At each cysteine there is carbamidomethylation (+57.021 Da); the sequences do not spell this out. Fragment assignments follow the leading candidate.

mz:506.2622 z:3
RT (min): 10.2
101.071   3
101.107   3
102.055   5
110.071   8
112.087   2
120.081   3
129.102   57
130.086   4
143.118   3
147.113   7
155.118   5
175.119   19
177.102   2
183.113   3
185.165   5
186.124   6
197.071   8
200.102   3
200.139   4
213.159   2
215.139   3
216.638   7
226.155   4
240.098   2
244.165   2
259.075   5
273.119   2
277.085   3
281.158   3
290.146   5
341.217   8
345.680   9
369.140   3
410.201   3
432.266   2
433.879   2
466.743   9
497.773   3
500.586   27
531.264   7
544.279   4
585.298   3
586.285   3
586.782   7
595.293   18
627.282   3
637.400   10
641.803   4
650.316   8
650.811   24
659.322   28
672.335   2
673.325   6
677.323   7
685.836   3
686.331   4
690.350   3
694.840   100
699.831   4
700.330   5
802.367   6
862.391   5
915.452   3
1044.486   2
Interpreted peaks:
101.07	imm(Q)
101.11	a1
102.06	imm(E)
112.09	imm(R-NH3)
175.12	y1
183.11	b2-NH3
200.10	int AQ
200.14	b2
216.64	y3²⁺
281.16	y4²⁺
345.68	y5²⁺
410.20	y6²⁺
432.27	y3
466.74	y7²⁺
500.59	parent-NH3³⁺
531.26	y8²⁺
544.28	y4-NH3
585.30	b5
586.29	y9-H2O²⁺
586.78	y9-NH3²⁺
595.29	y9²⁺
650.32	y10-H2O²⁺
650.81	y10-NH3²⁺
659.32	y10²⁺
672.34	y5-H2O
673.33	y5-NH3
685.84	y11-H2O²⁺
686.33	y11-NH3²⁺
690.35	y5
694.84	y11²⁺
802.37	y6-NH3
915.45	y7-NH3
1044.49	y8-NH3
Top candidate: KAQQELEEQ(+0.98)TRR (99%)
Mods: deamidation on Q9
Calculated monoisotopic mass: 1515.7641 Da
Error: +0.4 ppm
Cleavages seen: 10 of 11
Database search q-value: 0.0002
Organism: Homo sapiens
Observed mass: 1515.765 Da
Order taken from the database: T10-R11

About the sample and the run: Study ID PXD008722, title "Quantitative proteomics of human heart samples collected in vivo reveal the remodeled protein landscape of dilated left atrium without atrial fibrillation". Source species: Homo sapiens. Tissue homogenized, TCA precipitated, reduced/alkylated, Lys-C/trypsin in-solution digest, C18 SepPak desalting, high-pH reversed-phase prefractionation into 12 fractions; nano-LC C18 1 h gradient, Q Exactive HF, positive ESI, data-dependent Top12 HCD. Sample details: material: right atrium biopsy; clinical group: mitral valve regurgitation; fraction: 10. The digesting enzyme was trypsin. These are HCD spectra.